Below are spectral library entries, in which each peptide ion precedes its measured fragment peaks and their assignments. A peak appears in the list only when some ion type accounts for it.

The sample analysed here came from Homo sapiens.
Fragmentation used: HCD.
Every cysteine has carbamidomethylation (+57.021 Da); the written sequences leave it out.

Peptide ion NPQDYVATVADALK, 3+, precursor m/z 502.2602
(770.443,27) = y8-H2O
(700.294,11) = b6-NH3
(618.253,42) = b5
(616.366,46) = y6
(601.224,31) = b5-NH3
(600.239,6) = b5-H2O
(590.255,18) = a5
(517.298,100) = y5
(504.210,17) = PQDY internal
(455.189,41) = b4
(446.261,27) = y4
(438.163,17) = b4-NH3
(357.179,10) = VADA internal
(343.197,12) = ATVA internal
(341.146,53) = PQD internal
(340.162,15) = b3
(331.234,43) = y3
(323.134,12) = b3-NH3
(286.140,14) = VAD internal
(260.197,22) = y2
(258.109,57) = ADA internal
(212.102,6) = b2
(147.113,59) = y1
(136.076,42) = Imm-Y
(130.086,30) = y1-NH3
(129.102,33) = y1-H2O
(101.071,13) = Imm-Q
Chance of being right: 99%

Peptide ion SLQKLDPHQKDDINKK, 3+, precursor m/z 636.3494
(988.538,10) = y8
(971.507,3) = y8-NH3
(860.472,7) = y7
(845.453,6) = y14-NH3++
(844.953,2) = y14-H2O++
(789.930,9) = y13++
(732.389,2) = y6
(725.882,5) = y12++
(685.388,70) = b6
(669.341,2) = y11++
(630.667,2) = prec-NH3+++
(611.831,100) = y10++
(603.326,10) = y10-NH3++
(602.828,3) = y10-H2O++
(570.356,2) = b5
(563.304,11) = y9++
(552.347,2) = b5-H2O
(515.272,2) = b9-H2O++
(502.335,3) = y4
(485.270,3) = QKLD internal
(389.254,2) = y3
(363.177,2) = PHQ internal
(357.212,7) = KLD internal
(329.181,6) = b3
(257.161,3) = QK internal
(235.119,12) = PH internal
(201.123,9) = b2
(173.128,20) = a2
(147.113,12) = y1
(130.086,5) = y1-NH3
(129.102,21) = y1-H2O
(110.072,7) = Imm-H
(101.071,9) = Imm-Q
Chance of being right: 99%

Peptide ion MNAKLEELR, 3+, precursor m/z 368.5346
(787.468,26) = y6
(659.373,100) = y5
(546.288,47) = y4
(528.276,7) = y4-H2O
(486.778,21) = y8++
(478.266,16) = y8-NH3++
(429.757,15) = y7++
(427.268,6) = NAKL internal
(417.246,19) = y3
(394.239,19) = y6++
(288.203,39) = y2
(175.119,38) = y1
(158.092,23) = y1-NH3
(112.088,5) = Imm-R-NH3
(104.053,71) = Imm-M
(102.055,8) = Imm-E
Chance of being right: 99%